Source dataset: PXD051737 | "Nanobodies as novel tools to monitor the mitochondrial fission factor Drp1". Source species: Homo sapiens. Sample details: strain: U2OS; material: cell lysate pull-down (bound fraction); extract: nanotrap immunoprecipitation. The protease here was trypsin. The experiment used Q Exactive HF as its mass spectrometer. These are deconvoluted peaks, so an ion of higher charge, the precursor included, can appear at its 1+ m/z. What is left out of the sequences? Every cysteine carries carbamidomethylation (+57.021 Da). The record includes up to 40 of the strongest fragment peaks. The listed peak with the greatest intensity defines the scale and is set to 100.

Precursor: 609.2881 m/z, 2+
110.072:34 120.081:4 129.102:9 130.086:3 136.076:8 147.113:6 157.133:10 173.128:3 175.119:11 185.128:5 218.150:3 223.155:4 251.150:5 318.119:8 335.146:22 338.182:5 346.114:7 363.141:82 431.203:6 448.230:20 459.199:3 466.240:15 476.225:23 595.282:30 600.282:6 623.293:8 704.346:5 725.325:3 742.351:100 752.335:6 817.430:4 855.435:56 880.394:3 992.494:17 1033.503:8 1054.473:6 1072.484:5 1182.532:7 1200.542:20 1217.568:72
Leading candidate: (pyro)-QNHLFEQYR
P(correct): 99%
Modifications: cyclisation to pyroglutamate on the N-terminus
Molecular formula: C55H76N16O16
Calculated mass: 1216.5625 Da
Share of listed intensity explained: 84%
Protein match: Cysteine--tRNA ligase, cytoplasmic (CARS1, P49589)
Protein positions: 108-116
Observed mass: 1216.562 Da
Order not shown by the fragments: Q1-N2
Fragment ions:
110.072 34 immonium H
120.081 4 immonium F
129.102 9 n/a
130.086 3 n/a
136.076 8 immonium Y
147.113 6 n/a
157.133 10 n/a
173.128 3 n/a
175.119 11 y1
185.128 5 n/a
218.150 3 n/a
223.155 4 HL-CO internal
251.150 5 HL internal
318.119 8 n/a
335.146 22 a3
338.182 5 y2
346.114 7 b3-NH3
363.141 82 b3
431.203 6 n/a
448.230 20 y3-H2O
459.199 3 b4-NH3
466.240 15 y3
476.225 23 b4
595.282 30 y4
600.282 6 precursor-H2O^2
623.293 8 b5
704.346 5 n/a
725.325 3 y5-NH3
742.351 100 y5
752.335 6 b6
817.430 4 n/a
855.435 56 y6
880.394 3 b7
992.494 17 y7
1033.503 8 n/a
1054.473 6 n/a
1072.484 5 n/a
1182.532 7 n/a
1200.542 20 n/a
1217.568 72 precursor